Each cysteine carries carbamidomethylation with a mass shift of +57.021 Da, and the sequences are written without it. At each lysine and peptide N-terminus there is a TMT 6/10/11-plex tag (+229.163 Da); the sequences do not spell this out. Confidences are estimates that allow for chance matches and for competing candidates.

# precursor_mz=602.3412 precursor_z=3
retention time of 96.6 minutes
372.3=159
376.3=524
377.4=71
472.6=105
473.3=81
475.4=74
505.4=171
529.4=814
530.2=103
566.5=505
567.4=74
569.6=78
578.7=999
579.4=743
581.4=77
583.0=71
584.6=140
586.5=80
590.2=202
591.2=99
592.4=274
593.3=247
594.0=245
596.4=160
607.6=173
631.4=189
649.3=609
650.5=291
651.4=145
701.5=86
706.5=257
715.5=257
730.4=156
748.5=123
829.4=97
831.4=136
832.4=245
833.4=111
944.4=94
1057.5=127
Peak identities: 376.3: y1, 505.4: y2, 592.4: y3, 649.3: y4, 748.5: y5, 701.5: b4, 944.4: b6, 472.6: b6++, 1057.5: b7, 529.4: b7++, 578.7: b8++, 607.6: b9++, 631.4: y4-H2O, 730.4: y5-H2O, 706.5: b11-H2O++, 596.4: precursor-H2O+++, 377.4: y1 isotope, 650.5: y4 isotope
Leading candidate: ETIQDQLVGSEK (confidence 0.99)
Modified residues: only the fixed ones; Matched intensity: 57%; Bonds covered: 7 of 11; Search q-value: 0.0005; Protein: Tumor necrosis factor receptor superfamily member 10D (TNFRSF10D, Q9UBN6); Residues: 360-371; Observed mass: 1804.002 Da; Stretches of unproven order: E1-Q4, D5-Q6

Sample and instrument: Sample source (organism): Homo sapiens. Sample conditions: strain: OCI-AML3; material: cells. The peptides come from proteins digested with trypsin. Fragmentation mode: CID. Expect fragment mass errors of up to 0.5 m/z.